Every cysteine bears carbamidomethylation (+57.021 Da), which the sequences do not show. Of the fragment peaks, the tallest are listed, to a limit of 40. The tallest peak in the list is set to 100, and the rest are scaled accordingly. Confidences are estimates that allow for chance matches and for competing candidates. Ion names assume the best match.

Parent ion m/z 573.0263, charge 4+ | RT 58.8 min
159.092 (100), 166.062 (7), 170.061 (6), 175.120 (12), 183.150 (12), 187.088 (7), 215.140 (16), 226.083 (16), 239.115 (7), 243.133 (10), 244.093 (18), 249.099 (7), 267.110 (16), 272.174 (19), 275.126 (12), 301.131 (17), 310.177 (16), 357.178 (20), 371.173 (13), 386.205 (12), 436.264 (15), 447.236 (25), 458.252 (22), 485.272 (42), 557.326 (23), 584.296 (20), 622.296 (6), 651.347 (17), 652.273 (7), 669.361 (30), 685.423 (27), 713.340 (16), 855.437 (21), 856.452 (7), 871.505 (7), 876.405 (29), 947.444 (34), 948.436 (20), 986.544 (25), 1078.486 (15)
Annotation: 159.092 imm W; 215.140 int. LE-CO; 226.083 int. EN-H2O; 239.115 int. EH-CO; 243.133 int. LE; 244.093 int. EN; 249.099 int. EH-H2O; 267.110 int. EH; 275.126 int. HH; 301.131 int. HY; 310.177 y_2; 357.178 y_5++; 371.173 int. PSW; 386.205 b_3; 447.236 y_3; 485.272 b_4; 584.296 y_4; 651.347 b_6-H2O; 652.273 y_10-H2O++; 669.361 b_6; 713.340 y_5; 855.437 b_7; 876.405 y_6; 947.444 y_7; 1078.486 y_8
Sequence: KQEVPSWLENMAYEHHYK
Chance of being right: 99%
Monoisotopic mass: 2288.0684 Da; Precursor error: +3.3 ppm; Cleavages seen: 11 of 17; Observed mass: 2288.076 Da; Residues the ladder does not order: K1-E3, P5-S6, L8-N10, Y17-K18

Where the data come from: The sample was prepared from Homo sapiens. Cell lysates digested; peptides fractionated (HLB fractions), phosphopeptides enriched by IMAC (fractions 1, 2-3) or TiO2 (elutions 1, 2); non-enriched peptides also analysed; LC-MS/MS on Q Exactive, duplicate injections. Sample details: material: cultured colon cancer cells; method: Q Exactive LC-MS/MS. Precursors were fragmented using HCD.